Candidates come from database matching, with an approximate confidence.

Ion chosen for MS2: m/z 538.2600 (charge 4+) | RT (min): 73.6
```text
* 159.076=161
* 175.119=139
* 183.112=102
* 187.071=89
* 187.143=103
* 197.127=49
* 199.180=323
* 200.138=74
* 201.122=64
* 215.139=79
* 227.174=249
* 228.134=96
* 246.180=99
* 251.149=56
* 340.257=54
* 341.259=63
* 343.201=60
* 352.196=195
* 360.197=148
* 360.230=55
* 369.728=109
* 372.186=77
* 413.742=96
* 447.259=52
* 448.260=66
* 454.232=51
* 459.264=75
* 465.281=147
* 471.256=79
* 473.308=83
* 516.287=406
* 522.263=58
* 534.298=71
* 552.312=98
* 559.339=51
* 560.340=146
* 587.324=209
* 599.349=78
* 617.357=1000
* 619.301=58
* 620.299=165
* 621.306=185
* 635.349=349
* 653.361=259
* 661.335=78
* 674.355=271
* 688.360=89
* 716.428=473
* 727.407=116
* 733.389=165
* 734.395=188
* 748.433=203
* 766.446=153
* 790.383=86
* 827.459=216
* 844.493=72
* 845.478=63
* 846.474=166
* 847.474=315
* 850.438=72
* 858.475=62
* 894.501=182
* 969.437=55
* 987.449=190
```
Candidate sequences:
  LTGFHETSNINDFSAGVANR: 0.90
Modifications: none
Precursor mass error: -3.7 ppm
Backbone bonds with an ion: 8 of 19
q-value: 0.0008
Protein match: Glutamine synthetase (GLUL, P15104)
Protein positions: 300-319
Assigned peaks: 175.119: y1 | 187.143: a2 | 197.127: b2-H2O | 215.139: b2 | 360.197: y3 | 459.264: y4 | 516.287: y5 | 587.324: y6 | 674.355: y7 | 969.437: b9-H2O | 987.449: b9

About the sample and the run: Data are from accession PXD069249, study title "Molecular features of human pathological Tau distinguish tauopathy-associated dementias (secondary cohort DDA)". Biological source: Homo sapiens. The proteins had been digested by trypsin. Instrument: Q Exactive HF; fragmentation: HCD.